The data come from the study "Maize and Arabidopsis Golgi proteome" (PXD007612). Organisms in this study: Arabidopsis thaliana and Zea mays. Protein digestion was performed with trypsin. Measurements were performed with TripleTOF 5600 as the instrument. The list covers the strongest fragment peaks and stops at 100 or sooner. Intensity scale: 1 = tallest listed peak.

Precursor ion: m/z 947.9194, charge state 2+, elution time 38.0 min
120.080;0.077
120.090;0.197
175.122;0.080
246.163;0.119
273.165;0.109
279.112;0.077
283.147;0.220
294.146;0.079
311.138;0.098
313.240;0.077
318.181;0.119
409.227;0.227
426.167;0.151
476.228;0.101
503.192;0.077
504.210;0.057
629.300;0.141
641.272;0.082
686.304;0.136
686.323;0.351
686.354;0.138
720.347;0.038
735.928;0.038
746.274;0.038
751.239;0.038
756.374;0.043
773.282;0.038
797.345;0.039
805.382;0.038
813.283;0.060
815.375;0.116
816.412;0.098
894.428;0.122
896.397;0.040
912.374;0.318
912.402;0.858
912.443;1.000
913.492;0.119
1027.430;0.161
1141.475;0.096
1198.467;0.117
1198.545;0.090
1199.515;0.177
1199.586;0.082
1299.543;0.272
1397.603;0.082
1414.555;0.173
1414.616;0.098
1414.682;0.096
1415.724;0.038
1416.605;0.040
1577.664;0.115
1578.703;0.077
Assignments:
120.080: imm. F
175.122: y1
246.163: y2
283.147: internal FY-CO
311.138: internal FY
318.181: b3
409.227: y3
426.167: internal FYD
504.210: internal PEGGY
629.300: y5
641.272: y12-H2O 2+
686.323: y6
797.345: y7-H2O
815.375: y7
894.428: y8-H2O
912.402: y8
1027.430: y9
1141.475: y10
1198.545: y11
1299.543: y12
1397.603: y13-NH3
1414.616: y13
1577.664: y14
Suggested sequence: GLFYDTGNDPEGGYYAR (confidence 99%)
Formula: C85H115N21O29
Error: +3.8 ppm
Explained intensity: 50%
Backbone bonds with an ion: 13 of 16
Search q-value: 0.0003
Precursor neutral mass: 1893.824 Da
Residues the ladder does not order: G1-F3, G13-Y14